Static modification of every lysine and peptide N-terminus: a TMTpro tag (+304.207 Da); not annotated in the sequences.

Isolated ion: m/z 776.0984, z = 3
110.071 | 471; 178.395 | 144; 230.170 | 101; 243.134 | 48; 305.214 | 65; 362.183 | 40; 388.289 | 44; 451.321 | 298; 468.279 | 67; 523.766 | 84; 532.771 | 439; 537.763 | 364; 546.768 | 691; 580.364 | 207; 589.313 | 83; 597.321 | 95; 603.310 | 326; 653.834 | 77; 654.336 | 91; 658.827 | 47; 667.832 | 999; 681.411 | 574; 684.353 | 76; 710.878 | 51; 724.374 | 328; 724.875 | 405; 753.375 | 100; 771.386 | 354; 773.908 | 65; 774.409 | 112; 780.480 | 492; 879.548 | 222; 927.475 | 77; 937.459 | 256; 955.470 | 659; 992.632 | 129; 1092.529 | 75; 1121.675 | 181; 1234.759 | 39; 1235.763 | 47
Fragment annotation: imm H 110.071, internal IE 243.134, cleaved tag 305.214, y1 451.321, b1 468.279, b7-H2O++ 537.763, b7++ 546.768, y2 580.364, b2 597.321, b8++ 603.310, b9-H2O++ 658.827, b9++ 667.832, y3 681.411, b3 684.353, b10++ 724.374, b10++ 13C 724.875, b4-H2O 753.375, b4 771.386, b11++ 773.908, b11++ 13C 774.409, y4 780.480, y5 879.548, a6 927.475, b6-H2O 937.459, b6 955.470, y6 992.632, b7 1092.529, y7 1121.675, y8 1234.759, y8 13C 1235.763
Call: YESSPSHIELVVTEK, 99%
Chemical formula: C92[13C]14H170N20[15N]4O33
Monoisotopic mass: 2325.2713 Da
Precursor error: +0.9 ppm
Bonds covered: 13 of 14
Measured neutral mass: 2325.273 Da

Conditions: Sample: Saccharomyces cerevisiae. Experimental condition: strain: W303; material: cells; genotype: wild type; medium: YEPD (yeast extract, peptone, glucose); method: TMT isobaric labelling. Digestion enzyme: trypsin. Fragmentation | HCD.